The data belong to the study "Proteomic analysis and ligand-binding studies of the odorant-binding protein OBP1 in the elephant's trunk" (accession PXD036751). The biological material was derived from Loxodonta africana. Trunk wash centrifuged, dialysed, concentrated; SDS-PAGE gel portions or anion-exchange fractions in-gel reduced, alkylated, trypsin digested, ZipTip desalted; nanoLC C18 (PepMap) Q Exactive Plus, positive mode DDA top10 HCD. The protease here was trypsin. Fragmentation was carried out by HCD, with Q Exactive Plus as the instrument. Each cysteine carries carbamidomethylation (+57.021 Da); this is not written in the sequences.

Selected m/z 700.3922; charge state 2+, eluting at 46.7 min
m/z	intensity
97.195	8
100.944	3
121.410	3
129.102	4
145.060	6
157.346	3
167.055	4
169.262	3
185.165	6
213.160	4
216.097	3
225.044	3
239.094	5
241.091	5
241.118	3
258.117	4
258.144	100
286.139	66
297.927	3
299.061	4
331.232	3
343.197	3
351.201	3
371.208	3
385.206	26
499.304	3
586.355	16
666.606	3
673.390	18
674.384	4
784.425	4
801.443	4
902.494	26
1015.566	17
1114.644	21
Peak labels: y3 at 331.232 | y6 at 586.355 | y7 at 673.390 | y8 at 801.443 | y9 at 902.494 | y10 at 1015.566 | y11 at 1114.644 | b3 at 286.139 | b4 at 385.206 | y1-18 at 129.102 | y8-17 at 784.425 | a2 at 145.060 | a3 at 258.144 | internal IV-28 at 185.165 | internal IV at 213.160 | internal QS at 216.097 | internal LTQ at 343.197
Peptide: GDIVLTQSPASLAK, probability 50%; or GDIVITQSPASLAK, probability 50%
I/L variants: identical fragment masses.
Observed mass: 1398.770 Da